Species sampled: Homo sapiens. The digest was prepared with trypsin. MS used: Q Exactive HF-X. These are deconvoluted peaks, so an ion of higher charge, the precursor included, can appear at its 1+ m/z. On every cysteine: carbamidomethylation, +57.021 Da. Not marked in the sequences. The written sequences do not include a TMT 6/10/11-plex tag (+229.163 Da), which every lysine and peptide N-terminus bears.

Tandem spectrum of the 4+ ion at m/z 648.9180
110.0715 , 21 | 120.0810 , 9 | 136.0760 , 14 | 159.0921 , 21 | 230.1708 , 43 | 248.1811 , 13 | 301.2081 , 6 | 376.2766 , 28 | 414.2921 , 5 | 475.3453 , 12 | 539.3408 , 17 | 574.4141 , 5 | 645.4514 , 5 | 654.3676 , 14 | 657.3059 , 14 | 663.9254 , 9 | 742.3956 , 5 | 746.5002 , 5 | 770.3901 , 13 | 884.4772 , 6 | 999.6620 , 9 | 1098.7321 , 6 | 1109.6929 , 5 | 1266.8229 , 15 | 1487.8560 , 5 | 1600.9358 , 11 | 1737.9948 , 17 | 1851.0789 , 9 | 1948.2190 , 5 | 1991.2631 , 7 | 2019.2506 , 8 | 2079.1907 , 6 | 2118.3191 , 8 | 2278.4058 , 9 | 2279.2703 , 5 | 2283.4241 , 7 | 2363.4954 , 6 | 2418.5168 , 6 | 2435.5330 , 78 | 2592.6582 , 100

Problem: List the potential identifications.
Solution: AIVKEVIDKYTAVVK
Est. probability: 99%

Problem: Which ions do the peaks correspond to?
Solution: 136.08 is immonium Y | 230.17 is tag ion | 301.21 is b1 | 376.28 is y1 | 414.29 is b2 | 475.35 is y2 | 574.41 is y3 | 645.45 is y4 | 663.93 is b8 2+ | 746.50 is y5 | 999.66 is b5 | 1098.73 is b6 | 1266.82 is y7 | 1948.22 is b11 | 1991.26 is a12 | 2019.25 is b12 | 2118.32 is b13 | 2592.66 is prec

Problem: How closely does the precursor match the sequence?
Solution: Error in ppm: -0.3 (calculated m/z 648.9182).

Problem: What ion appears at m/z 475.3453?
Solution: Ion y2 is the peak at m/z 475.3453: the last 2 residues (VK), charge 1+.

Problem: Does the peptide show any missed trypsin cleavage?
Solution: 2 found, after K4 and K9.

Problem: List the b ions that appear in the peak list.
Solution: b1, b2, b5, b6, b8, b11, b12 and b13.